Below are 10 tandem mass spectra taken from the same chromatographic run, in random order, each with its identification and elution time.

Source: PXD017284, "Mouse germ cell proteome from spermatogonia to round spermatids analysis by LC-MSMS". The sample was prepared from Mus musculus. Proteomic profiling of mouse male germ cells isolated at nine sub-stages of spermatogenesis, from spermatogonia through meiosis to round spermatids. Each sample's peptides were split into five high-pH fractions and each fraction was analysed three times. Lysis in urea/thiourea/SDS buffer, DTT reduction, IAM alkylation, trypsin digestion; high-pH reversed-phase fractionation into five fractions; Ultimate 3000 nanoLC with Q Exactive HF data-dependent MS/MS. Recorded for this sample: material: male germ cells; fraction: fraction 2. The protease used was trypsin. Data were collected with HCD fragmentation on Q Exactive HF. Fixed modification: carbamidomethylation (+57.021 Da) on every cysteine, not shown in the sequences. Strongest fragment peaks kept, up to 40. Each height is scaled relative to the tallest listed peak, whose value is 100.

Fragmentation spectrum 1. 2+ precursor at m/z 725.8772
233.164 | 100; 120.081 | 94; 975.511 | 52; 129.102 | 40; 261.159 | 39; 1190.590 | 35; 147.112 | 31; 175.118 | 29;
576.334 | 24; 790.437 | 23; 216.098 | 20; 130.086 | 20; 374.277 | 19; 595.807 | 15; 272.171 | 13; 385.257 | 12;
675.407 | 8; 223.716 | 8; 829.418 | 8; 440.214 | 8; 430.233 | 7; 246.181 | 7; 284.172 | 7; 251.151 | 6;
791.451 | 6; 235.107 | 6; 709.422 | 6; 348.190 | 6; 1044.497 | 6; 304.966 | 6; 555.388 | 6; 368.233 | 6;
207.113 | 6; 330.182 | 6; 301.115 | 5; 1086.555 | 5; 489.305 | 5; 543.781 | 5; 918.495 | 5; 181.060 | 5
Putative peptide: LFSQGQDVSDKVK
Confidence in the match: near certain
Other contenders: nothing close
Peaks accounted for: immonium F = 120.081 | y1-18 = 129.102 | y1-17 = 130.086 | y1 = 147.112 | internal FS-28 = 207.113 | internal SQ = 216.098 | a2 = 233.164 | internal FS = 235.107 | y2 = 246.181 | b2 = 261.159 | internal GQD = 301.115 | b3-18 = 330.182 | b3 = 348.190 | y3 = 374.277 | internal VSDK = 430.233 | y4 = 489.305 | y10-17^2+ = 543.781 | y5 = 576.334 | y11^2+ = 595.807 | y6 = 675.407 | y7 = 790.437 | y8 = 918.495 | y9 = 975.511 | y10-17 = 1086.555 | y11 = 1190.590
Retention time: 31.3 min

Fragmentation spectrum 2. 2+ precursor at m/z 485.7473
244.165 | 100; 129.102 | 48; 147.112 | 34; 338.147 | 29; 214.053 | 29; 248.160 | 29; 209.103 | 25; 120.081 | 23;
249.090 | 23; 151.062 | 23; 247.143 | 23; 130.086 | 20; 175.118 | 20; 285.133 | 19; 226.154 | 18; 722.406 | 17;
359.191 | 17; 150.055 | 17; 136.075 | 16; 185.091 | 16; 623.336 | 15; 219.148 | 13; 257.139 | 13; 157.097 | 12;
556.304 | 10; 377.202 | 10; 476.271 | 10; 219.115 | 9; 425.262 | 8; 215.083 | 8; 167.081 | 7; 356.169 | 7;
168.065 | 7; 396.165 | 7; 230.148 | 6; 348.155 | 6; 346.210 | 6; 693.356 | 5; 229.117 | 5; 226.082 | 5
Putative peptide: TM(+15.99)VFVETK
Confidence in the match: near certain
Other contenders: nothing close
Peaks accounted for: immonium F = 120.081 | y1-18 = 129.102 | y1-17 = 130.086 | y1 = 147.112 | b2-64 = 185.091 | y2-18 = 230.148 | y2 = 248.160 | b2 = 249.090 | internal VFV = 346.210 | b3 = 348.155 | y3-18 = 359.191 | y3 = 377.202 | y4 = 476.271 | y5 = 623.336 | y6 = 722.406
Retention time: 28.7 min

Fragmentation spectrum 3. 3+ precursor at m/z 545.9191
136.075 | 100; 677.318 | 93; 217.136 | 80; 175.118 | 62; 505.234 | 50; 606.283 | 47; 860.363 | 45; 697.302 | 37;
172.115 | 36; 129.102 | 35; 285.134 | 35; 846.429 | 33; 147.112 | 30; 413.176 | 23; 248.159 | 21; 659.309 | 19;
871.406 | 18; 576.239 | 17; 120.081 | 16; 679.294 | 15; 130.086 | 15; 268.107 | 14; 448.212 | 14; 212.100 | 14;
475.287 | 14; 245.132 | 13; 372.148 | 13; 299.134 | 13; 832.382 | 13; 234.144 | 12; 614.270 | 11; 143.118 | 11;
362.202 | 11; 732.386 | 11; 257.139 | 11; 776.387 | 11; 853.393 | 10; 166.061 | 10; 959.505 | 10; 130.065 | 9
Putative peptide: FHPNSNYVATGSADR
Confidence in the match: near certain
Other contenders: nothing close
Peaks accounted for: immonium F = 120.081 | immonium Y = 136.075 | y1 = 175.118 | internal PN = 212.100 | a2 = 257.139 | b2 = 285.134 | internal PNS = 299.134 | internal PNSN = 413.176 | y4 = 448.212 | y5 = 505.234 | internal PNSNY = 576.239 | y6 = 606.283 | y7-18 = 659.309 | y7 = 677.318 | b6-18 = 679.294 | b6 = 697.302 | y8 = 776.387 | b7 = 860.363
Retention time: 27.2 min

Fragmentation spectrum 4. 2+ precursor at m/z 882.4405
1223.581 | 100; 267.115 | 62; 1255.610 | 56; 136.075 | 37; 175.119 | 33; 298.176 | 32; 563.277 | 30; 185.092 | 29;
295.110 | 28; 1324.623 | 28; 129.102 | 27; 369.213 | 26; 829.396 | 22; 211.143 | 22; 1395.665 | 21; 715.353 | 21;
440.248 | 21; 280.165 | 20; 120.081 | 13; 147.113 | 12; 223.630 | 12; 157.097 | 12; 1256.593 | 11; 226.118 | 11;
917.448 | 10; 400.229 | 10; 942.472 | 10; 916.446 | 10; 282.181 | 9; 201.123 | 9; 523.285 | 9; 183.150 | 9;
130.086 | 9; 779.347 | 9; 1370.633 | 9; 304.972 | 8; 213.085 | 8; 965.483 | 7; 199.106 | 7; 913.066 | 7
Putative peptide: SPLAATPTFVTDSETAR
Confidence in the match: near certain
Other contenders: nothing close
Peaks accounted for: immonium F = 120.081 | a2 = 157.097 | y1 = 175.119 | internal PL-28 = 183.150 | b2 = 185.092 | internal TP = 199.106 | internal VT = 201.123 | internal PL = 211.143 | b3-18 = 280.165 | internal PLA = 282.181 | b3 = 298.176 | b4 = 369.213 | b5 = 440.248 | b6-18 = 523.285 | y5 = 563.277 | y7 = 779.347 | y11 = 1223.581 | y12 = 1324.623 | y13 = 1395.665
Likely interfering peptide: MYVDPSEINPSMPQR/2 at m/z 882.41, with b2 = 295.110 | y3 = 400.229 | y6 = 715.353 | y7 = 829.396 | y8 = 942.472 | y11 = 1255.610 | y12 = 1370.633
Retention time: 56.9 min

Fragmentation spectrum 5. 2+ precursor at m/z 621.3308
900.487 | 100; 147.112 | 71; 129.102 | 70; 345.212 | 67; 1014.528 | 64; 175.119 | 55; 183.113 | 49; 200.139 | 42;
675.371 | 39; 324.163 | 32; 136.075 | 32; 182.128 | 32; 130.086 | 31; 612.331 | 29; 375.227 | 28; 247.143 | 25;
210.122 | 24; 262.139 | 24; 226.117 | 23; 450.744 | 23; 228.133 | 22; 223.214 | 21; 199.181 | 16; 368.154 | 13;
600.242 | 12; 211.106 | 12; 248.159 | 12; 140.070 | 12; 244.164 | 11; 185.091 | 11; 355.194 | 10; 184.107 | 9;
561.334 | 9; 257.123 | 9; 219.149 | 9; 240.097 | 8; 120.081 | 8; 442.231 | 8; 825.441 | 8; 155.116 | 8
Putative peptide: QVNPQNSVTVR
Confidence in the match: near certain
Other contenders: nothing close
Peaks accounted for: y1 = 175.119 | a2 = 200.139 | b2-18 = 210.122 | b2-17 = 211.106 | internal PQ = 226.117 | b2 = 228.133 | b3-18 = 324.163 | y8-17^2+ = 442.231 | y8^2+ = 450.744 | y5 = 561.334 | parent-18^2+ = 612.331 | y6 = 675.371 | y8 = 900.487 | y9 = 1014.528
Retention time: 25.2 min

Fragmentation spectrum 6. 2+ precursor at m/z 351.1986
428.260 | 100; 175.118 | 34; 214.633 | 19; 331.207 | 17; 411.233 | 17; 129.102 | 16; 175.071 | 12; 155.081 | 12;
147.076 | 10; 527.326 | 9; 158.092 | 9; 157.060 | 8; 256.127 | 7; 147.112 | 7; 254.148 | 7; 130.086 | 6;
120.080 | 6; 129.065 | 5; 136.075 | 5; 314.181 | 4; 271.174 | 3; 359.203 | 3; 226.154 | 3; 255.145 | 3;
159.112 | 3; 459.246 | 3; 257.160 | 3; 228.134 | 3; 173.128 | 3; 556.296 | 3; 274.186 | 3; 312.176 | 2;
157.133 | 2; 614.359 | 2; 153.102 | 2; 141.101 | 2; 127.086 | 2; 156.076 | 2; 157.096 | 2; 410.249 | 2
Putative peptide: SSVPGVR
Confidence in the match: near certain
Other contenders: nothing close
Peaks accounted for: internal PG-28 = 127.086 | internal GV-28 = 129.102 | a2 = 147.076 | internal PG = 155.081 | b2-18 = 157.060 | internal GV = 157.096 | y1-17 = 158.092 | b2 = 175.071 | y1 = 175.118 | y4^2+ = 214.633 | internal VPG = 254.148 | b3-18 = 256.127 | y2-17 = 257.160 | y2 = 274.186 | y3-17 = 314.181 | y3 = 331.207 | y4-18 = 410.249 | y4-17 = 411.233 | y4 = 428.260 | y5 = 527.326 | y6 = 614.359
Retention time: 19.1 min

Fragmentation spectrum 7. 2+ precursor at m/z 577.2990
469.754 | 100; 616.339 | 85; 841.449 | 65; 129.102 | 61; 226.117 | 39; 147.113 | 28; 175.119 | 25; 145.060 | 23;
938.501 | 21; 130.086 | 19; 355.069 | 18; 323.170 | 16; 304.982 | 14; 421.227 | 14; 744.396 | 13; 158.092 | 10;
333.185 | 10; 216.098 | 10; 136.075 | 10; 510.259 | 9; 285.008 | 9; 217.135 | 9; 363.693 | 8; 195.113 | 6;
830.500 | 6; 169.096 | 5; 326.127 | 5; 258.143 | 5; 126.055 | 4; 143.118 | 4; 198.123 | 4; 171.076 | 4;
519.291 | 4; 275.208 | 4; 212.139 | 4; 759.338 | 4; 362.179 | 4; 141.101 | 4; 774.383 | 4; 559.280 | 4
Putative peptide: SGAPPQPSVSAR
Confidence in the match: near certain
Other contenders: nothing close
Peaks accounted for: internal AP-28 = 141.101 | b2 = 145.060 | y1-17 = 158.092 | internal AP = 169.096 | y1 = 175.119 | internal PP = 195.113 | internal PQ-28 = 198.123 | b3 = 216.098 | internal PQ = 226.117 | internal VSA = 258.143 | internal PPQ = 323.170 | y3 = 333.185 | y7-18^2+ = 363.693 | y8^2+ = 421.227 | y9^2+ = 469.754 | y5 = 519.291 | y6 = 616.339 | y7 = 744.396 | y8 = 841.449 | y9 = 938.501
Retention time: 20.8 min

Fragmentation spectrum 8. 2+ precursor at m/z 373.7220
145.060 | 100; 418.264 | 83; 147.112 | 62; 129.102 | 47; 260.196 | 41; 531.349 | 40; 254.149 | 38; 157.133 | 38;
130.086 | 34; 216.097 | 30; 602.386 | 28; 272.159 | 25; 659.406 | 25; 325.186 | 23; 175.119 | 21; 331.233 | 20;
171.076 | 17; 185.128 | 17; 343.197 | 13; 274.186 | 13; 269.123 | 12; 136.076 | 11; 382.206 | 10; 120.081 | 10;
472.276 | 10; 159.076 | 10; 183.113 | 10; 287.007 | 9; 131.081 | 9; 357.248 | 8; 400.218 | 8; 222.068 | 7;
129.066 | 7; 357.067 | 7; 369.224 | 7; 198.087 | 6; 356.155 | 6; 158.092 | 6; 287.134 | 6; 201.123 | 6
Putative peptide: SGAISAIK
Confidence in the match: near certain
Other contenders: nothing close
Peaks accounted for: internal GA = 129.066 | y1-18 = 129.102 | y1-17 = 130.086 | internal SA-28 = 131.081 | b2 = 145.060 | y1 = 147.112 | internal AI-28 = 157.133 | internal SA = 159.076 | internal AI = 185.128 | b3-18 = 198.087 | y4-17^2+ = 201.123 | b3 = 216.097 | internal AIS-18 = 254.149 | y2 = 260.196 | internal AIS = 272.159 | y3 = 331.233 | internal AISA = 343.197 | y4 = 418.264 | y5 = 531.349 | y6 = 602.386 | y7 = 659.406
Retention time: 22.4 min

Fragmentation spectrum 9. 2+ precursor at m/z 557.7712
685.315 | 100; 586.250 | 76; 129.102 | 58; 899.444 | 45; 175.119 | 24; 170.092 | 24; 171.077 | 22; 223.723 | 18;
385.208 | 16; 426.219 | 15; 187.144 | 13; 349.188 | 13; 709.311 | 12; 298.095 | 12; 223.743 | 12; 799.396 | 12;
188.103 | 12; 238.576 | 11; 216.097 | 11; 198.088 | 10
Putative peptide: QSTIVCHNR
Confidence in the match: near certain
Other contenders: nothing close
Peaks accounted for: y1 = 175.119 | a2 = 188.103 | b2-18 = 198.088 | b2 = 216.097 | internal CH = 298.095 | y3 = 426.219 | y4 = 586.250 | y5 = 685.315 | y7 = 899.444
Retention time: 13.5 min

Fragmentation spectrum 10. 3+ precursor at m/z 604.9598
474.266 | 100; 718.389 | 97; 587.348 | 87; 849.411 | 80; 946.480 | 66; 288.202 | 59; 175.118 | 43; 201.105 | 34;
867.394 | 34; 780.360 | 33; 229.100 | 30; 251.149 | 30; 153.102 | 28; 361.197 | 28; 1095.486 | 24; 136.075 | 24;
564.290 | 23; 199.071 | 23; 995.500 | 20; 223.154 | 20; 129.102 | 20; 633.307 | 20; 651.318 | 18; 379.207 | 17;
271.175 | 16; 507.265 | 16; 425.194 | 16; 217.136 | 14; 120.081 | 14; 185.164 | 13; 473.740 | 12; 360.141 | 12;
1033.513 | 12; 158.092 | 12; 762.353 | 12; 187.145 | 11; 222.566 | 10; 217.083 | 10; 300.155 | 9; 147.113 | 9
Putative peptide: HLQQGSESPMMIGELR
Confidence in the match: near certain
Other contenders: nothing close
Peaks accounted for: y1-17 = 158.092 | y1 = 175.118 | internal SE-18 = 199.071 | internal PM-28 = 201.105 | internal SE = 217.083 | a2 = 223.154 | internal PM = 229.100 | b2 = 251.149 | y2-17 = 271.175 | y2 = 288.202 | internal IGE = 300.155 | internal PMM = 360.141 | b3-18 = 361.197 | b3 = 379.207 | b8-18^2+ = 425.194 | y8^2+ = 473.740 | y4 = 474.266 | b4 = 507.265 | b5 = 564.290 | y5 = 587.348 | b6-18 = 633.307 | b6 = 651.318 | y6 = 718.389 | b7-18 = 762.353 | b7 = 780.360 | b8 = 867.394 | y8 = 946.480 | y9 = 1033.513 | b10 = 1095.486
Retention time: 53.3 min